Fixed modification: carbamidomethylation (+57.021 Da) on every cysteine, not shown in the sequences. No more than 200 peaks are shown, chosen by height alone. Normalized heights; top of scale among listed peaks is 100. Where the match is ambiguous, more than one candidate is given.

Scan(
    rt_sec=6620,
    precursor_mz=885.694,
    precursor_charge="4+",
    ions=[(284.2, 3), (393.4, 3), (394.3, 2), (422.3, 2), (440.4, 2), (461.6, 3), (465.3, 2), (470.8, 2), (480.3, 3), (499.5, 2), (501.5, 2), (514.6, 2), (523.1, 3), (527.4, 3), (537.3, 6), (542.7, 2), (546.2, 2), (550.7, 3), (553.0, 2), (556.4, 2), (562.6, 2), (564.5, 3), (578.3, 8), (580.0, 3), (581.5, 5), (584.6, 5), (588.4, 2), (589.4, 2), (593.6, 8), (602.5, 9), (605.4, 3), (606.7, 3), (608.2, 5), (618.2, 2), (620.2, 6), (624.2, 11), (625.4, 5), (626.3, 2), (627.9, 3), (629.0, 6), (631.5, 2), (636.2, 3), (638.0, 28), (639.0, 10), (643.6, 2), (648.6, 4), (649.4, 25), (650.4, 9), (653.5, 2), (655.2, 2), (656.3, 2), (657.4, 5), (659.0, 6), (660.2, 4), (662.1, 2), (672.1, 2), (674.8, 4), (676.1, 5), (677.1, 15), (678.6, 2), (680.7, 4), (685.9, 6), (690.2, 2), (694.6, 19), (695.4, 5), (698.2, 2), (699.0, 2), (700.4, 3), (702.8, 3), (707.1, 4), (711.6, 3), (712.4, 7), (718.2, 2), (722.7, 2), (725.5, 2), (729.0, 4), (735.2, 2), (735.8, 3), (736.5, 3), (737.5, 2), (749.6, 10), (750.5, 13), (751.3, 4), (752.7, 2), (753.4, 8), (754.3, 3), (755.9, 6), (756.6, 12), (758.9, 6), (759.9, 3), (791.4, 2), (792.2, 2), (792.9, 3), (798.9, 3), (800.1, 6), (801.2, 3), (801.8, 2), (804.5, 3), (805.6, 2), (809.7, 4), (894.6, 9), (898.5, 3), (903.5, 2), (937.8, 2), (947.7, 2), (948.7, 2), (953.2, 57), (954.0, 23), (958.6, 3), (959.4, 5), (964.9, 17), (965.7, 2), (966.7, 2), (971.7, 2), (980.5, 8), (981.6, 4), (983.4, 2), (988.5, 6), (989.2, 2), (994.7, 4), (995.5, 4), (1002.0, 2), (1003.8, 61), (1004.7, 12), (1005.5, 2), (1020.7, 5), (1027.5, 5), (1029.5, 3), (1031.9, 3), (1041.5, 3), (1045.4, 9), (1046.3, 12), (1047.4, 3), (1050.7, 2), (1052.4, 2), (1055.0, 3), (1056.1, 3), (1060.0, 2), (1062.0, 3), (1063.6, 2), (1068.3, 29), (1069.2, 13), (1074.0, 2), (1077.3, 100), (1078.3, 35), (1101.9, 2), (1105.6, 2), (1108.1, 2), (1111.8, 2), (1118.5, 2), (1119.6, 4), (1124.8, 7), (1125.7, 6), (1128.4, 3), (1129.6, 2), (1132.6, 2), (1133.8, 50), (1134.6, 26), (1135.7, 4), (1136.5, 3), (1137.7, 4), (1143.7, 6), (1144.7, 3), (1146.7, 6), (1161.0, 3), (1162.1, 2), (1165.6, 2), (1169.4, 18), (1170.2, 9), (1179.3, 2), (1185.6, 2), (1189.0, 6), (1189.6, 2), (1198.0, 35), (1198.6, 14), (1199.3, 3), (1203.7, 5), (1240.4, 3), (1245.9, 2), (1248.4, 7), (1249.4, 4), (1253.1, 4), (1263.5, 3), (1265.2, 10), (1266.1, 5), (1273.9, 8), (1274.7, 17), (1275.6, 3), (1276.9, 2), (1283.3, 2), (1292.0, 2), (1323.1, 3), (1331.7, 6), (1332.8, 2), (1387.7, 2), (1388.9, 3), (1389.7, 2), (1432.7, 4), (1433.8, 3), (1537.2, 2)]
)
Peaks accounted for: 284.2 (y2); 537.3 (y5); 578.3 (b6); 602.5 (b13^2+); 624.2 (y6); 638.0 (b14^2+); 649.4 (b7); 650.4 (b7 iso1); 694.6 (b15^2+); 753.4 (y7); 754.3 (y7 iso1); 953.2 (y17^2+); 964.9 (y27^3+); 980.5 (y9); 981.6 (y9 iso1); 1003.8 (y18^2+); 1045.4 (b11); 1077.3 (y19^2+); 1133.8 (y20^2+); 1143.7 (y10); 1144.7 (y10 iso1); 1169.4 (y21^2+); 1198.0 (y22^2+); 1203.7 (b13); 1274.7 (b14); 1275.6 (b14 iso1); 1387.7 (b15); 1432.7 (y13); 1433.8 (y13 iso1)
Possible identities:
* AIHAGQAPDPSTGAIM[+15.9949]TPVYLTSTYVQESPGVHK (0.99)
Modifications: oxidation on M16
Matched intensity: 42%
Backbone bonds with an ion: 16 of 33
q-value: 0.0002
Protein match: Cystathionine gamma-synthase (B9G79_00685, A0A1Z3ND33)
Protein positions: 11-44
Stretches of unproven order: A1-Q6, P8-S11, P18-L21, T22-T24, V26-Q27, P30-V32, H33-K34

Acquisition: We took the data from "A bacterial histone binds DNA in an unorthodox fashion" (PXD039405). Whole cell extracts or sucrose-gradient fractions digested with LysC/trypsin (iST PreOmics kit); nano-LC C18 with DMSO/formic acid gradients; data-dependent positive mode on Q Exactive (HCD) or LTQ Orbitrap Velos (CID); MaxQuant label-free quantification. Conditions of this sample: organism: Bdellovibrio bacteriovorus; material: cells; extract: sucrose gradient top fraction (soluble cytosolic proteins); method: LTQ Orbitrap Velos, CID, 120 min stepped gradient. Digestion: trypsin. The fragmentation method was CID. Fragment m/z values are accurate only to about 0.5.